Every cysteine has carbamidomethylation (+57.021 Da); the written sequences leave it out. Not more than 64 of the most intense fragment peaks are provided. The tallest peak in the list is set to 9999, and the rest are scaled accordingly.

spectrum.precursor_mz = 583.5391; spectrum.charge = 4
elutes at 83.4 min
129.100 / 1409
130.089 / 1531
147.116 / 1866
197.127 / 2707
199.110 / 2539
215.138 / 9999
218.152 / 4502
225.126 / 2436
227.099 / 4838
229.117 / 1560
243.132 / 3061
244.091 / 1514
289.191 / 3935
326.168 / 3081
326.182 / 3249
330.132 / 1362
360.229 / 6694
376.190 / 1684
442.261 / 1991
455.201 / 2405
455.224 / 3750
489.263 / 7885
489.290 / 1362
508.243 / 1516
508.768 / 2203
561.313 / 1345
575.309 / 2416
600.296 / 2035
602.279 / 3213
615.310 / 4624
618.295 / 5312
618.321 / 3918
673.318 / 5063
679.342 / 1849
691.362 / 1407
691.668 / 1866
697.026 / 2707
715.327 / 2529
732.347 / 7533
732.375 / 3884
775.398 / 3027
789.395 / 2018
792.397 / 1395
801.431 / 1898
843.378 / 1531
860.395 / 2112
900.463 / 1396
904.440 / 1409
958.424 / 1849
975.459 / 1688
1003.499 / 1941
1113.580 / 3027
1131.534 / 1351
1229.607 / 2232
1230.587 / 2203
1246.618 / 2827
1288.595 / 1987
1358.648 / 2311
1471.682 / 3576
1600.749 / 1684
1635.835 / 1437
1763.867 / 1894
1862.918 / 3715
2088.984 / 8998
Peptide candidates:
- EIPEVEFAKVDVDQNEEAAAK | 99%
Monoisotopic mass: 2330.1278 Da | Intensity explained: 51% | Backbone bonds with an ion: 11 of 20 | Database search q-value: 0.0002
Assigned peaks: 215.138 (a2+) | 2088.984 (y19+) | 489.263 (y5+) | 732.347 (y7+) | 360.229 (y4+) | 673.318 (int PEVEFA) | 218.152 (y2+) | 289.191 (y3+) | 618.321 (y6+) | 1862.918 (y17+) | 602.279 (int PEVEF) | 326.168 (int PEV) | 243.132 (b2+) | 715.327 (y7-NH3+) | 225.126 (b2-H2O+) | 860.395 (y8+) | 600.296 (y6-H2O+) | 1288.595 (y12+) | 1763.867 (y16+) | 679.342 (b6-H2O+) | 958.424 (y9-NH3+) | 229.117 (int EV) | 843.378 (y8-NH3+) | 244.091 (int DQ) | 330.132 (int DVD)

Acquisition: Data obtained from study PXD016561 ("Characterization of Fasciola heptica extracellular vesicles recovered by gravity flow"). Organism: Fasciola hepatica. Conditions of this sample: material: extracellular vesicles from excretory-secretory products; time: adult stage, 5 h culture; extract: gravity flow dialysis isolation. The protease here was trypsin.